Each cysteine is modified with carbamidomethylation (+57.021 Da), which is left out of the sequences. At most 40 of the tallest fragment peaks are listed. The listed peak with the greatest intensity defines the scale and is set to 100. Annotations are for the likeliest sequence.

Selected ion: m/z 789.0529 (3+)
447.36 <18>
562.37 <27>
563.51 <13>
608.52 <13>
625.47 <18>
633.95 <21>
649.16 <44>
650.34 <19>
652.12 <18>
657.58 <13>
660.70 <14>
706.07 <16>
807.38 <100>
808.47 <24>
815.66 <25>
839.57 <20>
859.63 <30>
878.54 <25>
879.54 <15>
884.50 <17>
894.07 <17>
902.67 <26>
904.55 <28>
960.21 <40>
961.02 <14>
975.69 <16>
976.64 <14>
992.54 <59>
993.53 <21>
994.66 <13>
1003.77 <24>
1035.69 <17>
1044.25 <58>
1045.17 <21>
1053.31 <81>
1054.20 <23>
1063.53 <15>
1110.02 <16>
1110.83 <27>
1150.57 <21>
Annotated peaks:
mz,ion
807.38,y8
1053.31,b22^2+
992.54,y10
1044.25,b22-H2O^2+
960.21,b20^2+
562.37,y5
902.67,b19^2+
878.54,y9
815.66,b17^2+
808.47,y8 iso1
1003.77,b21^2+
1150.57,y12
993.53,y10 iso1
839.57,b8
625.47,b6
447.36,y4
652.12,b13^2+
1110.02,b23^2+
879.54,y9 iso1
1063.53,y11
563.51,y5 iso1
608.52,b12^2+
Match: LHGVFAITSSMASANAASSDSVNK
How sure: 99%
Alternatives: none in contention
Modifications: none; Formula: C99H161N29O36S; Theoretical neutral mass: 2364.1380 Da; Error: -0.5 ppm; Explained intensity: 65%; Cleavages seen: 13 of 23; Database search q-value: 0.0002; Stretches of unproven order: L1-A6, I7-T8, S9-A12

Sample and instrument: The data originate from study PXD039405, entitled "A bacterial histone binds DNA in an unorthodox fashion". Conditions of this sample: organism: Bdellovibrio bacteriovorus; material: cells; extract: sucrose gradient top fraction (soluble cytosolic proteins); method: LTQ Orbitrap Velos, CID, 120 min stepped gradient. Proteolysis was carried out with trypsin. Spectra were acquired by CID fragmentation. Expect fragment mass errors of up to 0.5 m/z.